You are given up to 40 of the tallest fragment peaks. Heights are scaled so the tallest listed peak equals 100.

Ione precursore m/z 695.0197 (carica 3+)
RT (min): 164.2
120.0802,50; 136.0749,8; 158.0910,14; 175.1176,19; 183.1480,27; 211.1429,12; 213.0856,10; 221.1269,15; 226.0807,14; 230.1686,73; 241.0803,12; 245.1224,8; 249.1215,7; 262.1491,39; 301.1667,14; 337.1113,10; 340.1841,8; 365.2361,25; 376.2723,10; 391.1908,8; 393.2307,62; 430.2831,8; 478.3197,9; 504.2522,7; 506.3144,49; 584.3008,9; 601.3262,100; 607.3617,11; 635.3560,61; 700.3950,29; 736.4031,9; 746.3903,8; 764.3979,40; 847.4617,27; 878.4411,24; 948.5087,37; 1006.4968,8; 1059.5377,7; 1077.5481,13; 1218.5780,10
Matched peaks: y1+ +R (175.1176) | y2+ +S (262.1491) | y3+ +E (391.1908) | y5+ +PL (601.3262) | y5++ (301.1667) | y6+ +V (700.3950) | y7+ +F (847.4617) | y8+ +T (948.5087) | y9+ +E (1077.5481) | b1+ +[+229.1629]-Y (393.2307) | b2+ +L (506.3144) | b3+ +E (635.3560) | b4+ +E (764.3979) | b5+ +N (878.4411) | b6+ +Q (1006.4968) | y1-NH3+ (158.0910) | y2-NH3+ (245.1224) | y5-NH3+ (584.3008) | y9-H2O+ (1059.5377) | b4-H2O+ (746.3903) | b8-H2O+ (1218.5780) | a1+ (365.2361) | a2+ (478.3197) | a3+ (607.3617) | a4+ (736.4031) | PL-CO internal (183.1480) | PL internal (211.1429) | TF-CO internal (221.1269) | TF internal (249.1215) | PLE internal (340.1841) | imm(F) (120.0802) | imm(Y) (136.0749) | tag ion (230.1686)
Suggested sequence: [+229.1629]-YLEENQETFVPLESR, probability 99%
Modified residues: a TMT 6/10/11-plex tag on the N-terminus | Calculated mass: 2082.0472 Da | Error: -4.8 ppm | Share of listed intensity explained: 92% | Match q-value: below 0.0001 | Protein match: Nestin (Nes, P21263) | Protein positions: 882-896 | Measured neutral mass: 2082.037 Da | Order not fixed by the main ion series: P11-L12

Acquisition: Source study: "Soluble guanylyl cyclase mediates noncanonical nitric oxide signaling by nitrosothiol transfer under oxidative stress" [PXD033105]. Species in the dataset: Mus musculus and Rattus norvegicus. Proteins digested with trypsin, TMT 10-plex labelled, pooled, high-pH RP fractionated; biotinylated (formerly S-nitrosated) peptides enriched by avidin affinity; nano-LC C18 on Orbitrap, data-dependent CID MS/MS. Enzymatic digestion was performed using trypsin. Acquisition was done on Q Exactive HF.